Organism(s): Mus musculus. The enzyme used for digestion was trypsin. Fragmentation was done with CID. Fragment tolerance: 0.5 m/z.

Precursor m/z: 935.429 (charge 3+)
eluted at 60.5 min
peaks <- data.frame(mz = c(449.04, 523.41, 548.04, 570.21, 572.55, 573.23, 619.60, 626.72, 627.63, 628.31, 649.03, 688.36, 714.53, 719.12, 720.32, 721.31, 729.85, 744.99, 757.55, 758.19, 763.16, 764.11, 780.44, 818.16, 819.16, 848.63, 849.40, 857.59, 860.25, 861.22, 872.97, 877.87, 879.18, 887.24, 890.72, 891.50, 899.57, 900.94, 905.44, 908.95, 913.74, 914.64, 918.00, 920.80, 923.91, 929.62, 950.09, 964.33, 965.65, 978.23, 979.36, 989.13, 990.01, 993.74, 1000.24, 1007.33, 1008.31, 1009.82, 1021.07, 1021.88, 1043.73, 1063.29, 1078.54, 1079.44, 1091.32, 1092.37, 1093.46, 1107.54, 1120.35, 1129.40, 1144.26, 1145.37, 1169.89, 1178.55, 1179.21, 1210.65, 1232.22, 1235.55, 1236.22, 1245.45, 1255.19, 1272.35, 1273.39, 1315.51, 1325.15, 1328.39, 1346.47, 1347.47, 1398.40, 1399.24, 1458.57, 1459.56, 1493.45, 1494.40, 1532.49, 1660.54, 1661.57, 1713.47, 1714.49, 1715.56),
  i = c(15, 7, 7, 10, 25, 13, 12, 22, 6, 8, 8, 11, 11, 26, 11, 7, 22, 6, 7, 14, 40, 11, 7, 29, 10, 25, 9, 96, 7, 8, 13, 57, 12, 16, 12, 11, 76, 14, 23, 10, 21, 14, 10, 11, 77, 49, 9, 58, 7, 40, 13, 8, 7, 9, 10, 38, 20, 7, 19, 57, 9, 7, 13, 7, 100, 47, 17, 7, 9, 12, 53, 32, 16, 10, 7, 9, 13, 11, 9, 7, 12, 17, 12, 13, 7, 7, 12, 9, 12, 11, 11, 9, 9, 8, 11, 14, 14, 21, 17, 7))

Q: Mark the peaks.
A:
* 1091.32 = b7
* 857.59 = y14^2
* 899.57 = b13^2
* 964.33 = b14^2
* 1021.88 = b15^2
* 1144.26 = y9
* 929.62 = precursor-18^3
* 1092.37 = b7 13C
* 763.16 = y6
* 978.23 = b6
* 1007.33 = y8
* 1145.37 = y9 13C
* 818.16 = b5
* 719.12 = b4
* 572.55 = y9^2
* 729.85 = y11^2
* 1713.47 = y14
* 913.74 = y15^2
* 1008.31 = y8 13C
* 1714.49 = y14 13C
* 1272.35 = y10
* 449.04 = y3
* 1661.57 = b12 13C
* 1660.54 = b12
* 1078.54 = b16^2
* 979.36 = b6 13C
* 1315.51 = b20^2
* 1273.39 = y10 13C
* 1346.47 = b10
* 1235.55 = b19^2
* 1532.49 = b11
* 720.32 = b4 13C
* 764.11 = y6 13C
* 819.16 = b5 13C
* 1178.55 = b18^2
* 993.74 = y16^2
* 1043.73 = y17^2
* 1347.47 = b10 13C
* 649.03 = y5
* 548.04 = y4
* 1328.39 = b10-18
* 1063.29 = a7
* 860.25 = y7-18
* 780.44 = y12^2
* 1245.45 = b9

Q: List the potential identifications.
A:
- (+229.16)-LC(+57.02)SEVC(+57.02)LPGTWQHEDNTVNC(+57.02)R (99%)

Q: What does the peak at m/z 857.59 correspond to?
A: Assignment for m/z 857.59: y14^2, i.e. the last 14 residues (PGTWQHEDNTVNCR), charge 2+.

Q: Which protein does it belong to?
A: Isoform 2 of E3 ubiquitin ligase Rnf157 (Rnf157, Q3TEL6-2), residues 633 to 653 (shared; other genes: 4).

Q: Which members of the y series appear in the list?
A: y3, y4, y5, y6, y8, y9, y10, y11, y12, y14, y15, y16 and y17.